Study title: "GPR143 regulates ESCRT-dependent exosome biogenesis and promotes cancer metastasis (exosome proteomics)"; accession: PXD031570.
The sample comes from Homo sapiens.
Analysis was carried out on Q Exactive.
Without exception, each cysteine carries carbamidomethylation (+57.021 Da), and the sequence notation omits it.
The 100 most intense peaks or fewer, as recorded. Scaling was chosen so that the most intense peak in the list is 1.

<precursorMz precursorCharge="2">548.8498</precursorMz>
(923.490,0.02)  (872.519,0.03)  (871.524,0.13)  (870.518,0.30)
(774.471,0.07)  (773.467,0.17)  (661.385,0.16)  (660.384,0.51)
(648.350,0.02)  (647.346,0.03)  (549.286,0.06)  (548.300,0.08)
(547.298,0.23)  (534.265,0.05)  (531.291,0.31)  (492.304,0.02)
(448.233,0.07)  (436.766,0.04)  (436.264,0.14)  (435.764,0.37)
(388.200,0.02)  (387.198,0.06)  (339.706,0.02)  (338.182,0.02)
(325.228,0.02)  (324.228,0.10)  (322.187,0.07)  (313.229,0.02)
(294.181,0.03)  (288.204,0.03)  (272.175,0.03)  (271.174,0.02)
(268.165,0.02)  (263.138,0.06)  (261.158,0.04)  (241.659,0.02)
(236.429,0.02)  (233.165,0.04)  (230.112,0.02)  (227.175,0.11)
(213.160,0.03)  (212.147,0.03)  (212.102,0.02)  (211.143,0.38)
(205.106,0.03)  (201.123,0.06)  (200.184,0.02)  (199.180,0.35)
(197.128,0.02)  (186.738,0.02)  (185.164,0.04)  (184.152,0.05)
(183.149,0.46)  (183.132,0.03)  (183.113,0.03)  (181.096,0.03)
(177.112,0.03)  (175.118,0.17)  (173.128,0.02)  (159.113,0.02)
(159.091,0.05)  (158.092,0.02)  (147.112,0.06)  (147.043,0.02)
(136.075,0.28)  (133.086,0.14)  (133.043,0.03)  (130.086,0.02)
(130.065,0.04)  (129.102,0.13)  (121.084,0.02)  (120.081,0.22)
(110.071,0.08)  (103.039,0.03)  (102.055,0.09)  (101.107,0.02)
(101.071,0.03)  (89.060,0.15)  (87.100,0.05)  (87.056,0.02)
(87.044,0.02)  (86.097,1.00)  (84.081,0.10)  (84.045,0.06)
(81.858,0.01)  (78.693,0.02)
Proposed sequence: LLPLLVCLR
How sure: 0.99
Other contenders: n/a
Elemental formula: C51H93N13O11S | Error: +1.1 ppm | Matched intensity: 61% | Bonds covered: 7 of 8 | Organism: Homo sapiens | Stretches of unproven order: L5-V6
Peak assignments:
86.097	immonium L/I
87.100	immonium L/I iso1
133.043	immonium C(cam)
158.092	y1-NH3
175.118	y1
183.149	internal LP-CO
184.152	internal LP-CO iso1
185.164	internal LV-CO
199.180	a2
200.184	a2 iso1
211.143	internal LP
212.147	internal LP iso1
213.160	internal LV
227.175	b2
271.174	y2-NH3
288.204	y2
324.228	b3
325.228	b3 iso1
435.764	y7^2
436.264	y7^2 iso1
436.766	y7^2 iso2
448.233	y3
492.304	y8^2
660.384	y5
661.385	y5 iso1
773.467	y6
774.471	y6 iso1
870.518	y7
871.524	y7 iso1
872.519	y7 iso2